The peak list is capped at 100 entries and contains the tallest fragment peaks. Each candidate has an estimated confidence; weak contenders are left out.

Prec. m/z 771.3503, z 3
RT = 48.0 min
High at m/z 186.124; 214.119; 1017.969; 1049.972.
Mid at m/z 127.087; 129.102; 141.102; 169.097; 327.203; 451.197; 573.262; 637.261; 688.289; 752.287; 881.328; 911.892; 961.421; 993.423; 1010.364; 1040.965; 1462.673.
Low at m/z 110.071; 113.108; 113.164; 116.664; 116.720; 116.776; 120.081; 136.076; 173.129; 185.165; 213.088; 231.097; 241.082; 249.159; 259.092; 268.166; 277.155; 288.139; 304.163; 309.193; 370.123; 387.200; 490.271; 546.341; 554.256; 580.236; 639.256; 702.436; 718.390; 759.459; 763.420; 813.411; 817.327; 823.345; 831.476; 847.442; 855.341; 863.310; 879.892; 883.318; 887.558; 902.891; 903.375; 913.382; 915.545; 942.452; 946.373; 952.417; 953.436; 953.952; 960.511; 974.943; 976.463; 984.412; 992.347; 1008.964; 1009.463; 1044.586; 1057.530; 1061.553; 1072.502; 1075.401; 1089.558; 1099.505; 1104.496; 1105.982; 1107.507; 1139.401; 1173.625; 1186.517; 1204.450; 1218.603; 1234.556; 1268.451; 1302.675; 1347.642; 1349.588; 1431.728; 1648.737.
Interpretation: NVLYIRGVEEEEEDGEM(ox)RE 99%
Modified residues: oxidation on M17 | Theoretical neutral mass: 2311.0274 Da | Share of listed intensity explained: 75% | Cleavages seen: 16 of 18 | Protein match: Small nuclear ribonucleoprotein F (SNRPF, P62306) | Location: 68-86 | Protein's organism: Homo sapiens | Observed mass: 2311.029 Da
Explained peaks:
imm Y	136.08
a2	186.12
b2	214.12
internal-EE-CO	231.10
internal-EE-H2O	241.08
internal-LY-CO	249.16
internal-EE	259.09
internal-LY	277.16
y2	304.16
b3-H2O	309.19
b3	327.20
y3-CH4SO	387.20
y3	451.20
b4	490.27
internal-LYIR	546.34
y5-CH4SO	573.26
y4	580.24
y5	637.26
y6-CH4SO	688.29
y6	752.29
b6	759.46
y14-CH4SO^2+	823.35
y14^2+	855.34
y7-H2O	863.31
y15-CH4SO^2+	879.89
y7	881.33
y15-H2O^2+	902.89
y15-NH3^2+	903.38
y15^2+	911.89
b8	915.55
y8-CH4SO	946.37
y16-CH4SO^2+	961.42
y16-H2O^2+	984.41
y8-H2O	992.35
y16^2+	993.42
y8	1010.36
y17-CH4SO^2+	1017.97
y17-H2O^2+	1040.97
b9	1044.59
y17^2+	1049.97
y18^2+	1099.51
y9	1139.40
b10	1173.63
y10	1268.45
b11	1302.68
b12	1431.73

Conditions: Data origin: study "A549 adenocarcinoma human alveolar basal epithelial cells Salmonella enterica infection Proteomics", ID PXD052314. The study covers Escherichia coli and Homo sapiens. No protease step here; the peptides were measured undigested. The fragmentation method was HCD, and the measurements were made on Orbitrap Exploris 480.